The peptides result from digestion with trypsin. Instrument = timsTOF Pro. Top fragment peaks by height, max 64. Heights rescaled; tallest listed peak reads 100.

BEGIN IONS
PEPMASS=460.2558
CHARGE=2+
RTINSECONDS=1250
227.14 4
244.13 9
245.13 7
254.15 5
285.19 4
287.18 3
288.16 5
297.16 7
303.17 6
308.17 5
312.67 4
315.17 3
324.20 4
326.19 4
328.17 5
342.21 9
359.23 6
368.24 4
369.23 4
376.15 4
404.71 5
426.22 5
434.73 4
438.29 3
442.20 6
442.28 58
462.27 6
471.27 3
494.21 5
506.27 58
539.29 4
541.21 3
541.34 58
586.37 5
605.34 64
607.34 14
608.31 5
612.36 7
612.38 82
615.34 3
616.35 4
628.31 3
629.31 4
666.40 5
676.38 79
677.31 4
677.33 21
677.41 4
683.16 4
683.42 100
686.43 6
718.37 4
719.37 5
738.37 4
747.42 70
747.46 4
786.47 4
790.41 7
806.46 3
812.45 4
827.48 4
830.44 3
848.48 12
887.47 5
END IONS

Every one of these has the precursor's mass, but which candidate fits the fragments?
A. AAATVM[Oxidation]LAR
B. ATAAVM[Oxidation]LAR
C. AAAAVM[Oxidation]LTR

Pick B, ATAAVM[Oxidation]LAR. Looking at matched b and y ions, we get 5 for A, 8 for B and 1 for C.

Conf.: high
Matched peaks:
y7-CH4SO+: 683.42
y6-CH4SO+: 612.38
y6+: 676.38
y7+: 747.42
y5+: 605.34
y4-CH4SO+: 442.28
y5-CH4SO+: 541.34
y4+: 506.27
y8+: 848.48
y3-NH3+: 342.21
b3+: 244.13
b4-H2O+: 297.16
y4-NH3++: 245.13
y5++: 303.17
b4+: 315.17
y8-H2O+: 830.44